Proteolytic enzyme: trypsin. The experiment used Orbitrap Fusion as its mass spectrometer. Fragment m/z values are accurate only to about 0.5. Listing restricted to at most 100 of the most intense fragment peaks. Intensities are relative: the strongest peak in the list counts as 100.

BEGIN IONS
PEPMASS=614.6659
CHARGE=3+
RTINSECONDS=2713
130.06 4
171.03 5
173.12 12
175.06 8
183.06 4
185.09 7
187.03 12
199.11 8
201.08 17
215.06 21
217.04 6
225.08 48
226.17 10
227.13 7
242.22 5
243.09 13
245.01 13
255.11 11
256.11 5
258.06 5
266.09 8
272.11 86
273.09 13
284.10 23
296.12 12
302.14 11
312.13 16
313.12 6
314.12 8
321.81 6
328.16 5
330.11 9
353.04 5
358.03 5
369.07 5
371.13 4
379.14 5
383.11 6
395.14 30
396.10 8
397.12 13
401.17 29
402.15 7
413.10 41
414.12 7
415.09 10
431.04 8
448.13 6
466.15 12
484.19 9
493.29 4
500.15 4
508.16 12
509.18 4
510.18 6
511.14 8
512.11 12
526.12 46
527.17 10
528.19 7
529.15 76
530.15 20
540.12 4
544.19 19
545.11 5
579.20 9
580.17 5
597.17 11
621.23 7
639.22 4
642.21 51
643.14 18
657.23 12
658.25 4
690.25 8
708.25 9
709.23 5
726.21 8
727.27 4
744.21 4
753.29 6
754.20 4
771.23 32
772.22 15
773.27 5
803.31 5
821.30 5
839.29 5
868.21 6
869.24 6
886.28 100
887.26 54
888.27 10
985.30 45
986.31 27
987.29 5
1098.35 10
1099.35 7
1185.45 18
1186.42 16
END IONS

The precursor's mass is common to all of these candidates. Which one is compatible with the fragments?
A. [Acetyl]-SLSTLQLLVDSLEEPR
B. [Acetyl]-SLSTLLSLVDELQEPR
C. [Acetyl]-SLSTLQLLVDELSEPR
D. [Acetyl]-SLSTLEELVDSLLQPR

[Acetyl]-SLSTLLSLVDELQEPR, option B. Per candidate, the matched b and y ions number 14 for A, 20 for B, 11 for C and 10 for D.

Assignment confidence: 0.99
Annotation: y1 (175.06), y2 (272.11), y3 (401.17), y3++ (201.08), y4 (529.15), y5 (642.21), y6 (771.23), y7 (886.28), y8 (985.30), y8++ (493.29), y9 (1098.35), y10 (1185.45), b1 (130.06), b2 (243.09), b3 (330.11), b4 (431.04), b5 (544.19), b6 (657.23), b7 (744.21), y2-NH3 (255.11), y3-H2O (383.11), y4-H2O (511.14), y4-NH3 (512.11), y6-H2O (753.29), y8-H2O++ (484.19), b2-H2O (225.08), b4-H2O (413.10), b5-H2O (526.12), b6-H2O (639.22), a2 (215.06), y3 iso1 (402.15), b4-H2O iso1 (414.12), b5-H2O iso1 (527.17), y4 iso1 (530.15), b5 iso1 (545.11), y5 iso1 (643.14), b6 iso1 (658.25), y6 iso1 (772.22), y7 iso1 (887.26), y8 iso1 (986.31), y9 iso1 (1099.35), y10 iso1 (1186.42)